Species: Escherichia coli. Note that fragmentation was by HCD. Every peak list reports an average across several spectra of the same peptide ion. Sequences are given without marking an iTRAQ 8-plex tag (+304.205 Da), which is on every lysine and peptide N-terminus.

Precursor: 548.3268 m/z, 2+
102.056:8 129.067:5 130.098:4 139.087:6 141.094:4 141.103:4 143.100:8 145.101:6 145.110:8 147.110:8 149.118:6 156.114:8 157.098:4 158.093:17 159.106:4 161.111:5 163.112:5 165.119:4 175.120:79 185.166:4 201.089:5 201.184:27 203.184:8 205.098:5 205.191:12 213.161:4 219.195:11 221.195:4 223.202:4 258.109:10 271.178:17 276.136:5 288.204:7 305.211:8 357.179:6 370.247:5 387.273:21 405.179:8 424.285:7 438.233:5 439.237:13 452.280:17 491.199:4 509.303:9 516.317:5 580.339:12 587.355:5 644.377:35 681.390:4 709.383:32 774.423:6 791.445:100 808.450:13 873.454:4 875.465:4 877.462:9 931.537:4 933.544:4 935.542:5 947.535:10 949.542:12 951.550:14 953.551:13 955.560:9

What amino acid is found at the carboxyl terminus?
R, that is, arginine.

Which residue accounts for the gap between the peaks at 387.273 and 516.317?
A residue mass of 129.043, that of glutamate (E), matches the observed gap of 129.044.

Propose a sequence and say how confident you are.
FGAEVLR
Confidence: 0.99

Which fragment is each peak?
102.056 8 immonium E
129.067 5 none
130.098 4 none
139.087 6 none
141.094 4 none
141.103 4 none
143.100 8 none
145.101 6 none
145.110 8 none
147.110 8 none
149.118 6 none
156.114 8 none
157.098 4 none
158.093 17 y1-NH3+
159.106 4 none
161.111 5 none
163.112 5 none
165.119 4 none
175.120 79 y1+
185.166 4 none
201.089 5 none
201.184 27 none
203.184 8 none
205.098 5 none
205.191 12 none
213.161 4 none
219.195 11 none
221.195 4 none
223.202 4 none
258.109 10 internal GAE
271.178 17 y2-NH3+
276.136 5 none
288.204 7 y2+
305.211 8 tag ion
357.179 6 internal GAEV
370.247 5 y3-NH3+
387.273 21 y3+
405.179 8 none
424.285 7 a1+
438.233 5 none
439.237 13 none
452.280 17 b1+
491.199 4 none
509.303 9 b2+
516.317 5 y4+
580.339 12 b3+
587.355 5 y5+
644.377 35 y6+
681.390 4 a4+
709.383 32 b4+
774.423 6 none
791.445 100 none
808.450 13 b5+
873.454 4 none
875.465 4 none
877.462 9 none
931.537 4 none
933.544 4 none
935.542 5 none
947.535 10 none
949.542 12 none
951.550 14 none
953.551 13 none
955.560 9 none

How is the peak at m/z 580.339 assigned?
The peak at m/z 580.339 is assigned to b3+, which represents the first 3 residues (FGA), charge 1+.

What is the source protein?
NADH-quinone oxidoreductase subunit B (nuoB, P0AFC7), residues 81 to 87.

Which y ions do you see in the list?
y1, y2, y3, y4, y5 and y6.

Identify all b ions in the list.
b1, b2, b3, b4 and b5.